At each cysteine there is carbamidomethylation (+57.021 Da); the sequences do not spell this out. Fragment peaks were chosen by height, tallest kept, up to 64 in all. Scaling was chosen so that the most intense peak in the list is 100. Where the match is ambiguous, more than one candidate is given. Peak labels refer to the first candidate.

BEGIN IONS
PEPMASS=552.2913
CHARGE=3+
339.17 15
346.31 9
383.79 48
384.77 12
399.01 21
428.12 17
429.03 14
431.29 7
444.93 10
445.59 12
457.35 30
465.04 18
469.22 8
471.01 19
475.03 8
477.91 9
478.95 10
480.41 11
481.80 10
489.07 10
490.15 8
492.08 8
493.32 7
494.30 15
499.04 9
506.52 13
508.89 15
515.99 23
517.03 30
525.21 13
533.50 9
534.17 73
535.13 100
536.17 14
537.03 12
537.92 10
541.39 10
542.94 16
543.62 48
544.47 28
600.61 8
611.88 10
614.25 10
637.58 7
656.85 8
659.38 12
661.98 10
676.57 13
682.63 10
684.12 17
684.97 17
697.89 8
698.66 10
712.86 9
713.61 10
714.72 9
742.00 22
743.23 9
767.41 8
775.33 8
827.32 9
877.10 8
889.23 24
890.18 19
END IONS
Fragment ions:
  383.79 y7²⁺
  428.12 y4
  457.35 y8²⁺
  614.25 b10²⁺
  889.23 b7
Top hit: TWPEDLFPLQPVGR (90%)
Mods: none
Mass error: +0.3 ppm
Matched intensity: 12%
Cleavages seen: 3 of 13
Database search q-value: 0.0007
Observed mass: 1653.852 Da
Order not shown by the fragments: T1-L6, P8-Q10, P11-R14

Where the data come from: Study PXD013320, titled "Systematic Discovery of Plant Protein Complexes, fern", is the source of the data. The specimen is from Ceratopteris richardii. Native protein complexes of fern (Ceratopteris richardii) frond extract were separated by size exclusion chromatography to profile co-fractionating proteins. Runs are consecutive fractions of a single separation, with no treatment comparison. The sample: run type: fraction series; material: frond extract; extract: native extract, size exclusion chromatography. Digestion protease: trypsin. Acquired on Orbitrap Fusion. The fragment scans are low resolution (about ±0.5 m/z).